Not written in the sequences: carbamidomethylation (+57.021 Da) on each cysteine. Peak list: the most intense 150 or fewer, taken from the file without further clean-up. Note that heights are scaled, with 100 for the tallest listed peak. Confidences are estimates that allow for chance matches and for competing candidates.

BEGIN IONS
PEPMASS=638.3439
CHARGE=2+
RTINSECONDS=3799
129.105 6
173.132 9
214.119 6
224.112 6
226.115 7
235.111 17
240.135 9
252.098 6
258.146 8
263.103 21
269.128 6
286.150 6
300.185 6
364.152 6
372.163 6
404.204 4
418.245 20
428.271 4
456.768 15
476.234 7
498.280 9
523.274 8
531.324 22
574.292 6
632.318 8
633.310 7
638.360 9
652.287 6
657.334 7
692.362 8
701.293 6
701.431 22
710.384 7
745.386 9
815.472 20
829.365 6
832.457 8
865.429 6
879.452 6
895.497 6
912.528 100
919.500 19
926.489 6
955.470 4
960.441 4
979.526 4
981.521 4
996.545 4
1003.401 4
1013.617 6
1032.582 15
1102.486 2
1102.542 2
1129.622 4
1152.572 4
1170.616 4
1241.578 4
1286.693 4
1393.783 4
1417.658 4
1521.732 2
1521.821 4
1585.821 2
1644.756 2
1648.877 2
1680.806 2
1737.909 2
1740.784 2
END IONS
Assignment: DFTPNGLLGSVR
Chance of being right: 90%
PTMs: none
Elemental formula: C56H90N16O18
Calculated mass: 1274.6619 Da
Explained intensity: 47%
Cleavages seen: 6 of 11
Neutral mass: 1274.673 Da
Residues whose order the peaks leave open: D1-F2, G6-L7, G9-R12
Fragment assignments:
* 235.111 = a2
* 240.135 = int LGS-H2O
* 258.146 = int LGS
* 263.103 = b2
* 364.152 = b3
* 418.245 = y4
* 456.768 = y9(2+)
* 498.280 = y10-H2O(2+)
* 531.324 = y5
* 701.431 = y7
* 815.472 = y8
* 895.497 = y9-NH3
* 912.528 = y9
* 996.545 = y10-NH3

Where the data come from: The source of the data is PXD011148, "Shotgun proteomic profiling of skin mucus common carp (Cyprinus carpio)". The biological source of the sample is Cyprinus carpio. Peptides were produced with trypsin as the protease. Data were collected on TripleTOF 5600.